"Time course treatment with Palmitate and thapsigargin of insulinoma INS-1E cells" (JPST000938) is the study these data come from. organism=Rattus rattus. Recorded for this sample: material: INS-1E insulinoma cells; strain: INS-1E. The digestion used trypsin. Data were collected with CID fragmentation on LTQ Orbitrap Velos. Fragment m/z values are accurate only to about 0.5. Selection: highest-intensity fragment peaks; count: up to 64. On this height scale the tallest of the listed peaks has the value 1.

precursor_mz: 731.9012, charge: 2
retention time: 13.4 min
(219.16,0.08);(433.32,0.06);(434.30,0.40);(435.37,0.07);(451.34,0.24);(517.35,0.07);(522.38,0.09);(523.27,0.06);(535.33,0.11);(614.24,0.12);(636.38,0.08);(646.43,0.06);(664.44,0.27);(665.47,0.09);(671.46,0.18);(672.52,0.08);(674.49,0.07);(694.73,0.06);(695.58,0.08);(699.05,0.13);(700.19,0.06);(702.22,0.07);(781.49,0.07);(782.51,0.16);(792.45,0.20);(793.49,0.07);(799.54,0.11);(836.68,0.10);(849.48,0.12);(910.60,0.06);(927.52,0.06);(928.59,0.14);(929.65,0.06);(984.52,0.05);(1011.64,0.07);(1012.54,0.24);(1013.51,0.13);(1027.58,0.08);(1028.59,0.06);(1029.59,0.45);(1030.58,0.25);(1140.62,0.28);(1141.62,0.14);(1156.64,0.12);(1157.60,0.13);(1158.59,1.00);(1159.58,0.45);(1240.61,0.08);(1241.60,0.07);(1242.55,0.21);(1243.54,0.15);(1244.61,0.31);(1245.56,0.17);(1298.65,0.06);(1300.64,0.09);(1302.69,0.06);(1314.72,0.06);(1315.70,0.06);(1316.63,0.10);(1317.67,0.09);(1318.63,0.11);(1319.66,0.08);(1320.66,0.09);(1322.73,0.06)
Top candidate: [iTRAQ8plex]-ETEQGYK[iTRAQ8plex], 99%
Theoretical neutral mass: 1461.7925 Da; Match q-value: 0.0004; Observed mass: 1461.788 Da
Peak assignments:
y1-H2O: 433.32
b1: 434.30
b1 isotope: 435.37
y1: 451.34
b2-H2O: 517.35
b2: 535.33
a3: 636.38
b3-H2O: 646.43
b3: 664.44
b3 isotope: 665.47
y3: 671.46
y3 isotope: 672.52
y4-H2O: 781.49
y4-NH3: 782.51
b4: 792.45
b4 isotope: 793.49
y4: 799.54
b5: 849.48
y5-H2O: 910.60
y5: 928.59
y5 isotope: 929.65
a6: 984.52
y6-H2O: 1011.64
b6: 1012.54
b6 isotope: 1013.51
y6: 1029.59
y6 isotope: 1030.58